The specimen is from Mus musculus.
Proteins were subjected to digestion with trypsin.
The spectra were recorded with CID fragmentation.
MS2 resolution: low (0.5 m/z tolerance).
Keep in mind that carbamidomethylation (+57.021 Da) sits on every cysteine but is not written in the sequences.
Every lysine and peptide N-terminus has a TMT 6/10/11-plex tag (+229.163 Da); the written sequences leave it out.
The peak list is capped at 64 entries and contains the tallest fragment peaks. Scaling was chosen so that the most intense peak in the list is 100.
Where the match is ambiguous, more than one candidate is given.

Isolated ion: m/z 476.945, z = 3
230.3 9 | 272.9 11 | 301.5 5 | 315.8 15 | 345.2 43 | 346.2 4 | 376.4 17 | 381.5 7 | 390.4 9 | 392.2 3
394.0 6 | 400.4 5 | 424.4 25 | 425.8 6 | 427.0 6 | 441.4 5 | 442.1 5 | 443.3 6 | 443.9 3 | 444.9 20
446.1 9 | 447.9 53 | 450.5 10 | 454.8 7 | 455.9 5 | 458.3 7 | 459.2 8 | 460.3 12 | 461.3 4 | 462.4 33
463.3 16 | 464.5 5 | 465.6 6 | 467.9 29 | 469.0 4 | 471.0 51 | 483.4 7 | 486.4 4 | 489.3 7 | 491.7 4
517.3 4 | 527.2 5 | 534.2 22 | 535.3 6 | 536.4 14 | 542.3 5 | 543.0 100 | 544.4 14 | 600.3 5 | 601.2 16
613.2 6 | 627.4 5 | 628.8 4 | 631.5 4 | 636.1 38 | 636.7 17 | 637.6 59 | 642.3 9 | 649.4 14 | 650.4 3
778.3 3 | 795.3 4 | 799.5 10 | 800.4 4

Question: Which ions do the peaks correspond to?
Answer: 376.4 y1+ +K, 544.4 y3+ +PA, 272.9 y3++, 601.2 y4+ +G, 799.5 y6+ +PT, 400.4 y6++, 543.0 y8++ +ER, 345.2 b1+ +D, 315.8 b3++ +ER, 443.3 b6++ +PTG, 471.0 precursor-H2O+++, 800.4 y6+ isotope

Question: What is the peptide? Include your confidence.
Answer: DERPTGPAK 0.95

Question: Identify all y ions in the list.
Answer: y1, y3, y4, y6 and y8.

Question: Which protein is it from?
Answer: DDB1- and CUL4-associated factor 5 (Dcaf5, Q80T85), residues 596 to 604.

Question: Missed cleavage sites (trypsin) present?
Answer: Missed sites: 0.

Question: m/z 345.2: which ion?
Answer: You are looking at b1+ at m/z 345.2, which corresponds to the first residue (D), charge 1+.